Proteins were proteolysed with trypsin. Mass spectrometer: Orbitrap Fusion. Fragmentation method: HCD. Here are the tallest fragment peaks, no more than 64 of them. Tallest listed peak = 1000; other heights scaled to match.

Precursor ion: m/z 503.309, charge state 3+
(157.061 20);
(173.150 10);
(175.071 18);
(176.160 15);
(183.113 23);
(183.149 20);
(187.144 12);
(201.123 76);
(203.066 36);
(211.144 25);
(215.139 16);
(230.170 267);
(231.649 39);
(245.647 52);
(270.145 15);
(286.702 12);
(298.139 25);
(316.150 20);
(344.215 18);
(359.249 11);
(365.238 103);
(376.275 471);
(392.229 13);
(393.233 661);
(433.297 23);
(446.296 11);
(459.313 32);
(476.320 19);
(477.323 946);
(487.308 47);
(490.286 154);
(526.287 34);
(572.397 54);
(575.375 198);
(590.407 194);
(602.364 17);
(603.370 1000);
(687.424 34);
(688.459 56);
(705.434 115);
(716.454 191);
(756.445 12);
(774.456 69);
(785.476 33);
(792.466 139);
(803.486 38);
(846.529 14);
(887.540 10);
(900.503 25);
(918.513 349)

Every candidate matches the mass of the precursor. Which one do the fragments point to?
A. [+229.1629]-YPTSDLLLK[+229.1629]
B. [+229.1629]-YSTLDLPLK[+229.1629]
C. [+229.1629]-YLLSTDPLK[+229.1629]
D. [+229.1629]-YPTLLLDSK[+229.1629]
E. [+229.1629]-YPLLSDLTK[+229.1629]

Answer: E

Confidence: 99%
Explained peaks: 175.071: SD-CO internal, 183.113: LS-H2O internal, 183.149: PL-CO internal, 187.144: LT-CO internal, 201.123: LS internal, 203.066: SD internal, 211.144: PL internal, 215.139: LT internal, 230.170: tag ion, 286.702: y3-H2O^2, 298.139: LSD-H2O internal, 316.150: LSD internal, 344.215: y4-H2O^2, 359.249: y1-NH3, 365.238: a1, 376.275: y1, 393.233: b1, 459.313: y2-H2O, 477.323: y2, 490.286: b2, 526.287: PLLSD internal, 572.397: y3-H2O, 575.375: a3, 590.407: y3, 603.370: b3, 687.424: y4-H2O, 688.459: a4, 705.434: y4, 716.454: b4, 774.456: y5-H2O, 785.476: b5-H2O, 792.466: y5, 803.486: b5, 887.540: y6-H2O, 900.503: b6-H2O, 918.513: b6